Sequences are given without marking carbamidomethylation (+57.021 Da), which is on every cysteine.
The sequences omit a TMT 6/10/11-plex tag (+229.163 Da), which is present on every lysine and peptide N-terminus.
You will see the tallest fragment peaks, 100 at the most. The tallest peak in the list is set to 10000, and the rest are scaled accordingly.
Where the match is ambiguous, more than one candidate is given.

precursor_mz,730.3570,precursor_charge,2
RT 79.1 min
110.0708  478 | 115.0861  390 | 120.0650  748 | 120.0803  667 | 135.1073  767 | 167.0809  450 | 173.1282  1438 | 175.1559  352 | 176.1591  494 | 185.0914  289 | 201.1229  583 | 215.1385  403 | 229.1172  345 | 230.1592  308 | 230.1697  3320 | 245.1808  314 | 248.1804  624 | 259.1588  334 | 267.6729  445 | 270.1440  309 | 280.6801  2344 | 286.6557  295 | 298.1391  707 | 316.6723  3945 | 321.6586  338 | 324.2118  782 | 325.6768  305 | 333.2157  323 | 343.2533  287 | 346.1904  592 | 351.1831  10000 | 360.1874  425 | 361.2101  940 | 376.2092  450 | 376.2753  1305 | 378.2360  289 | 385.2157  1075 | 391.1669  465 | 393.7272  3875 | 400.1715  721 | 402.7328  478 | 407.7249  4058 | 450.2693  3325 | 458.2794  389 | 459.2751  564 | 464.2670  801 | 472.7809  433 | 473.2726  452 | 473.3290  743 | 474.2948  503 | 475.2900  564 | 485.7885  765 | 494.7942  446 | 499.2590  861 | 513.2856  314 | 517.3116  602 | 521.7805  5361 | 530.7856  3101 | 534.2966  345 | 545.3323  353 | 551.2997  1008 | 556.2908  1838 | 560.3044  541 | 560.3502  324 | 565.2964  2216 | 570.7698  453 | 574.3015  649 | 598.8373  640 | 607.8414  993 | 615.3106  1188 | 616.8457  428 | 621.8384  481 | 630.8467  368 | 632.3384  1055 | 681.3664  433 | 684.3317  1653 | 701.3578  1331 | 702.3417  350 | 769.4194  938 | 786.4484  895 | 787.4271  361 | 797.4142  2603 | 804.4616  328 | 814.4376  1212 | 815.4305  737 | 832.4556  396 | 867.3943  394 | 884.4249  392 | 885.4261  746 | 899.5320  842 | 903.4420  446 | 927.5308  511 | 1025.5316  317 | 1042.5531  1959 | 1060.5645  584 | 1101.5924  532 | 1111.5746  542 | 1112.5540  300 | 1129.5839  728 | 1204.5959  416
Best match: MRDS[Phospho]LIDSLT (very strong, 98%)
Modified residues: phosphorylation on S4 | Calculated mass: 1458.6992 Da | Precursor error: +0.1 ppm | Bonds covered: 5 of 9 | Source protein: Eukaryotic translation initiation factor 6 (EIF6, P56537) | Location: 236-245 | Organism: Homo sapiens | Observed mass: 1458.699 Da | Peptide ends: one end was not made by the enzyme | Order taken from the database: S4-D7, S8-L9
Explained peaks:
- 120.07: y1
- 215.14: y2-H2O
- 230.17: tag ion
- 333.22: a1
- 361.21: b1
- 407.72: b5-H3PO4 2+
- 464.27: b6-H3PO4 2+
- 517.31: b2
- 521.78: b7-H3PO4 2+
- 565.30: b8-H3PO4 2+
- 570.77: b7 2+
- 615.31: b3-NH3
- 621.84: b9-H3PO4 2+
- 632.34: b3
- 681.37: prec-H3PO4 2+
- 701.36: b4-H3PO4
- 814.44: b5-H3PO4
- 927.53: b6-H3PO4
- 1042.55: b7-H3PO4
- 1129.58: b8-H3PO4

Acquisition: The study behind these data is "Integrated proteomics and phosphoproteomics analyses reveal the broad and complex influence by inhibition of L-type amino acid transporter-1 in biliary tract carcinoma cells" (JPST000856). Species of origin: Homo sapiens. Sample conditions: strain: KKU-213; material: biliary tract cancer cells; extract: IMAC phosphopeptide enrichment. The digestion used trypsin. Mass spectrometer: Q Exactive.